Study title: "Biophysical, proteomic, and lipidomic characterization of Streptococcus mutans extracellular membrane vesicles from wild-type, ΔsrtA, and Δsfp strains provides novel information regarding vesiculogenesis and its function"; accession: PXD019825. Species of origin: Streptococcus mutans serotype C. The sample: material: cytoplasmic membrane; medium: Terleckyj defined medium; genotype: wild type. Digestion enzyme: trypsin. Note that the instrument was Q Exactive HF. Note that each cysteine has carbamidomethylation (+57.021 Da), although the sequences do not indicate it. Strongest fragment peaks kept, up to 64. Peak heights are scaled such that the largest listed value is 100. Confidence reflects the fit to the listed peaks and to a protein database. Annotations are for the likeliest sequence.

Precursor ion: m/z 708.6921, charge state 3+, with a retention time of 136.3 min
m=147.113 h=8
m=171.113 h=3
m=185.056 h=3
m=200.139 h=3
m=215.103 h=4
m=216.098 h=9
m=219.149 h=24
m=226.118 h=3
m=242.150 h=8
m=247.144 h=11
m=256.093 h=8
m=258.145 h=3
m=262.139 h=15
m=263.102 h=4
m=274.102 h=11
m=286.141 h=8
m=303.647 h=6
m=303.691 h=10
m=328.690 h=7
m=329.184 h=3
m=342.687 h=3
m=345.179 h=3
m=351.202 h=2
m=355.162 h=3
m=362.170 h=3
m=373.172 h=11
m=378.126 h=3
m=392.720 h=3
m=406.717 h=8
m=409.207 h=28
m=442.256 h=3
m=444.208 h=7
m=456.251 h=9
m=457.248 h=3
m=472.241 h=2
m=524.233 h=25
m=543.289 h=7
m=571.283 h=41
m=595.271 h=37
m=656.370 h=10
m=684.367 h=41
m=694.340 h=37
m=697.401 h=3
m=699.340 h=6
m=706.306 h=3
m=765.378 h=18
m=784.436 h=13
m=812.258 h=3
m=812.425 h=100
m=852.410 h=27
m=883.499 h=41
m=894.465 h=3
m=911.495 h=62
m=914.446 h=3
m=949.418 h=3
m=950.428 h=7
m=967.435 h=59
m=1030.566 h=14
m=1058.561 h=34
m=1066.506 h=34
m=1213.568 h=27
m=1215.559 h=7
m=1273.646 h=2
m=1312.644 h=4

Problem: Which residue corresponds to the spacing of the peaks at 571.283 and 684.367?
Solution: It works out to 113.084, which fits leucine or isoleucine (L/I) (residue mass 113.084).

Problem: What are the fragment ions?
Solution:
y1	147.113
int. GL	171.113
int. VD	215.103
int. VF-CO	219.149
int. LQ	242.150
int. VF	247.144
int. DSA-H2O	256.093
int. SAV	258.145
y2	262.139
int. DF	263.102
int. DSA	274.102
b5^2+	286.141
int. SAVA	329.184
b6^2+	342.687
int. FVD	362.170
int. VDSA	373.172
int. DFD	378.126
b7^2+	406.717
y3	409.207
b8^2+	456.251
y4	524.233
a5	543.289
b5	571.283
y5	595.271
a6	656.370
b6	684.367
y6	694.340
y7	765.378
b7	812.425
y8	852.410
a8	883.499
b8-NH3	894.465
b8	911.495
y9-H2O	949.418
y9	967.435
a9	1030.566
b9	1058.561
y10	1066.506
y11	1213.568
y12	1312.644

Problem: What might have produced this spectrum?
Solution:
1. DREGLLQVFVDSAVADFDK (very strong)

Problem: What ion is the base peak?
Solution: m/z 812.425 represents b7, namely the first 7 residues (DREGLLQ), charge 1+.